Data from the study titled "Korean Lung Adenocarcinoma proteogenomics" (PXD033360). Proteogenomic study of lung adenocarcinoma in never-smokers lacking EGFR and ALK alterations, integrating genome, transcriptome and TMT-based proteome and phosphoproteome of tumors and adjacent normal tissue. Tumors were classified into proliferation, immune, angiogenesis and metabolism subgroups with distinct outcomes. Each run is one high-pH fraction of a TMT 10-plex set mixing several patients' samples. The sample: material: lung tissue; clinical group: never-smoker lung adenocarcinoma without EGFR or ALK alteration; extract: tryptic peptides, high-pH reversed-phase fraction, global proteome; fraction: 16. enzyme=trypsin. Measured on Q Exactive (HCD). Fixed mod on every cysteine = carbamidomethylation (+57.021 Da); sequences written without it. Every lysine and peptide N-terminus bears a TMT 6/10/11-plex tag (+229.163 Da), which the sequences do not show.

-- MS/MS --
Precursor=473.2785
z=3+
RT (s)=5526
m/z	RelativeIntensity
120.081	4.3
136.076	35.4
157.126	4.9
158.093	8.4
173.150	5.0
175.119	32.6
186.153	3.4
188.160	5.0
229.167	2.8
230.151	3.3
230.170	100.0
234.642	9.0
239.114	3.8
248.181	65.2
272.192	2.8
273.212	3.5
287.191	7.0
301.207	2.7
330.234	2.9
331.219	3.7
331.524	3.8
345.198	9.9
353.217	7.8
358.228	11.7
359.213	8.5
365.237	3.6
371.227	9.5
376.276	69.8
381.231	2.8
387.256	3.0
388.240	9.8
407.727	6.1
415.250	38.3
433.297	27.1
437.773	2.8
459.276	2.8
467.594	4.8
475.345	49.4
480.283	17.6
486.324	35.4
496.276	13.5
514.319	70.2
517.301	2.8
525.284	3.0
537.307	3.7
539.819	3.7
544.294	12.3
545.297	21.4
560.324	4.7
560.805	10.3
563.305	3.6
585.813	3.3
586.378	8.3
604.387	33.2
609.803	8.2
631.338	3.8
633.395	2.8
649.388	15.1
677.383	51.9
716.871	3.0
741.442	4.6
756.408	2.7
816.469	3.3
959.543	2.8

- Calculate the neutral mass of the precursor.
  It comes to 1416.814 Da, via (m/z − 1.00728) × 3.

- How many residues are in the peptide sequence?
  A total of 9 residues.

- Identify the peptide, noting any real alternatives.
  GAGVYHEVK
How sure: secure

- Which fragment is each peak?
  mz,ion
376.28,y(1)
475.35,y(2)
604.39,y(3)
741.44,y(4)
371.23,y(4)^2
287.19,b(1)
358.23,b(2)
415.25,b(3)
514.32,b(4)
677.38,b(5)
407.73,b(6)^2
586.38,y(3)-18
330.23,a(2)
387.26,a(3)
486.32,a(4)
649.39,a(5)
136.08,imm(Y)
230.17,intact tag

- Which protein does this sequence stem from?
  Cartilage intermediate layer protein 2 (CILP2, Q8IUL8), residues 544 to 552.

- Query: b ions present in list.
  b1, b2, b3, b4, b5 and b6.